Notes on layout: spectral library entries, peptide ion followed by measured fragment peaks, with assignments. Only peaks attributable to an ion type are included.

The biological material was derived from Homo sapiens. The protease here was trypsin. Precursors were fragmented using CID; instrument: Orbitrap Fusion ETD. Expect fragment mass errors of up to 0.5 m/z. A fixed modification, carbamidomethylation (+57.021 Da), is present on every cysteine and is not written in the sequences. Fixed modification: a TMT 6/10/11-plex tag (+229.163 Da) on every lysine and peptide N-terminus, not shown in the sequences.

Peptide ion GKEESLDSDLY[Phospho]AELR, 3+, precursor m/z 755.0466
288.06:162 = y2
609.24:999 = b7++
652.90:165 = b8++
710.34:227 = b9++
746.19:183 = y12++
844.43:491 = y6
888.69:252 = b11++
988.46:603 = b13++
1036.25:170 = b14-H2O++
1046.53:290 = y8
1047.55:161 = y8 isotope
Est. probability: 95%